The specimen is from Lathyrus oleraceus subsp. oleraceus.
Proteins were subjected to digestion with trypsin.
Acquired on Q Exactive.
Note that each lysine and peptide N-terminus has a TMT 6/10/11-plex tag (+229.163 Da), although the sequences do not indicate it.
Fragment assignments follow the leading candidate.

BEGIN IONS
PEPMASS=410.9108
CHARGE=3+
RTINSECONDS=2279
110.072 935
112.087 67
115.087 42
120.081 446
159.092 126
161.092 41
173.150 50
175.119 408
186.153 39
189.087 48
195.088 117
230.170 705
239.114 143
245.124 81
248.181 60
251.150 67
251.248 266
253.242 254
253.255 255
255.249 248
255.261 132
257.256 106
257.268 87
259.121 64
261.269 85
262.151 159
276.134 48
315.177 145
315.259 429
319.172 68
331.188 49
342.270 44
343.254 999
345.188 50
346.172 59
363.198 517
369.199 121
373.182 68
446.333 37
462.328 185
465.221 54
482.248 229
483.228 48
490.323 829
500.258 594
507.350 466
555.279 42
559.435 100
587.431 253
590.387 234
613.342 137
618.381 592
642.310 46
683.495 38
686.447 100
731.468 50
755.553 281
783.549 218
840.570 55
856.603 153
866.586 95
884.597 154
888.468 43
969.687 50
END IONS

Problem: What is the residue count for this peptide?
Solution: Number of residues: 8.

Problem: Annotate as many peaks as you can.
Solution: 175.119: y1 | 262.151: y2 | 363.198: y3 | 500.258: y4 | 613.342: y5 | 888.468: y7 | 343.254: b1 | 490.323: b2 | 618.381: b3 | 731.468: b4 | 245.124: y2-NH3 | 345.188: y3-H2O | 346.172: y3-NH3 | 482.248: y4-H2O | 483.228: y4-NH3 | 315.259: a1 | 462.328: a2 | 590.387: a3 | 161.092: internal-TS-CO | 189.087: internal-TS | 239.114: internal-HT | 251.150: internal-IH | 276.134: internal-FQ | 110.072: imm. H | 112.087: imm. R-NH3 | 120.081: imm. F | 230.170: intact tag

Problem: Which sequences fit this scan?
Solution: IFQIHTSR - 0.99
Further peaks fit a co-eluting peptide: KPVTLSWGHR (4+), giving 369.199: y3 | 555.279: y4 | 642.310: y5 | 783.549: b3 | 884.597: b4